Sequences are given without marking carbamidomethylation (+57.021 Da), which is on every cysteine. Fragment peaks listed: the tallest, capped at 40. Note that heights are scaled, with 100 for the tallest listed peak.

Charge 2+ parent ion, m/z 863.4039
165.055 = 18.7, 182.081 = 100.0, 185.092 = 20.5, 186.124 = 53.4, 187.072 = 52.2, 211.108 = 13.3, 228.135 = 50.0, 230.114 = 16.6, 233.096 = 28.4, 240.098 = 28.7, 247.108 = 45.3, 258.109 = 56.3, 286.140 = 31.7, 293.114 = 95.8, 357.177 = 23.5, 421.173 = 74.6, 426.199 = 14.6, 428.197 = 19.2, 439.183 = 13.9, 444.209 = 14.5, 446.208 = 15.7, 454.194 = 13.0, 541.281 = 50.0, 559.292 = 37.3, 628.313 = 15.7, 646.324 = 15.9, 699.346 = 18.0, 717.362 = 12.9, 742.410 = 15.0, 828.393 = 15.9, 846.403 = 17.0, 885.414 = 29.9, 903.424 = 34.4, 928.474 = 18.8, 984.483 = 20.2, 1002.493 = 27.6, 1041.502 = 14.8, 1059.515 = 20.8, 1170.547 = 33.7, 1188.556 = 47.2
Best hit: EMGKISAEGVGEVQEY
Confidence: 99%
PTMs: none
Molecular formula: C73H116N18O28S
Calculated monoisotopic mass: 1724.7927 Da
Share of listed intensity explained: 86%
Bonds covered: 11 of 15
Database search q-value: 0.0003
Organism: Caenorhabditis elegans
Neutral mass: 1724.793 Da
Matched peaks:
ion	m/z
y1	182.081
internal GK	186.124
internal EG	187.072
internal VQ	228.135
internal QE-CO	230.114
a2	233.096
internal QE-H2O	240.098
internal QE	258.109
internal EGV	286.140
y2-H2O	293.114
internal EVQ	357.177
y3-H2O	421.173
b4-H2O	428.197
y3	439.183
b4	446.208
b5-H2O	541.281
b5	559.292
b6-H2O	628.313
b6	646.324
b7-H2O	699.346
b7	717.362
b8-H2O	828.393
b8	846.403
b9-H2O	885.414
b9	903.424
b10-H2O	984.483
b10	1002.493
b11-H2O	1041.502
b11	1059.515
b12-H2O	1170.547
b12	1188.556

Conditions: In terms of species, the sample is from Caenorhabditis elegans. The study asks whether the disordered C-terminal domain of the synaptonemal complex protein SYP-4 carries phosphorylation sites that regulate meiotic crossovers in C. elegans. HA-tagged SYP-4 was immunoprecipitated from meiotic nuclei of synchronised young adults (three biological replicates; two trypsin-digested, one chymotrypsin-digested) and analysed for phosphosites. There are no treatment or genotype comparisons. Sample conditions: strain: syp-4::ha(ie29); gfp::cosa-1(meIs8); genotype: HA-tagged SYP-4, GFP-tagged COSA-1; material: meiotic nuclei from germline; time: young adult (48 hours after L1); medium: peptone-enriched nematode growth medium with E. coli OP50; treatment: bait: anti-HA antibody (SYP-4::HA); extract: anti-HA immunoprecipitation, in-gel digestion. The enzyme used for digestion was chymotrypsin.